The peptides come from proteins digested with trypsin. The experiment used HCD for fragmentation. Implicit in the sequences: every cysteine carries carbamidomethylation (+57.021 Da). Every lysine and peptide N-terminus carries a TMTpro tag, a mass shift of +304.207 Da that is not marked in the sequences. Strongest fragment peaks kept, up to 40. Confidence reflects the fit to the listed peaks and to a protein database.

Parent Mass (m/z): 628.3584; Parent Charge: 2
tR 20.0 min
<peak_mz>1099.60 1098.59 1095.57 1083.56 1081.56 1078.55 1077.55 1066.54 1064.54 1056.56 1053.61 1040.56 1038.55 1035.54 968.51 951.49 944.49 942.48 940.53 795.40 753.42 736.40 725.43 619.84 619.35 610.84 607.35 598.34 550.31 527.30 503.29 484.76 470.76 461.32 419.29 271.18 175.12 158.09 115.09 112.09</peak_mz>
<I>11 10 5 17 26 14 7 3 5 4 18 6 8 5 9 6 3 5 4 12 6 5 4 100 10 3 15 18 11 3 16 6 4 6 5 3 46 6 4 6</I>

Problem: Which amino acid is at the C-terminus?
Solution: Arginine (R).

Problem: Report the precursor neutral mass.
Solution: 1254.702 Da [(m/z − 1.00728) × 2].

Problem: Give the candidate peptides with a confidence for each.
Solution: RYESQLR
Chance of being right: 95%

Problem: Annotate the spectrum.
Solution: parent-NH3^2 619.84; y1 175.12; y4 503.29; b2-NH3 607.35; y6 795.40; parent-H2O^2 619.35; b5 968.51; b3 753.42; b5^2 484.76; b5-NH3 951.49; y1-NH3 158.09; immonium R-NH3 112.09; b1 461.32; b3-NH3 736.40; a3 725.43; y2-NH3 271.18

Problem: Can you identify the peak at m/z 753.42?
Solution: The ion observed at m/z 753.42 is b3. It represents the first 3 residues (RYE), charge 1+.

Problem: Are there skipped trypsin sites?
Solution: The enzyme failed to cut after R1, giving a count of 1.

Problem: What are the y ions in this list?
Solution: y1, y4 and y6.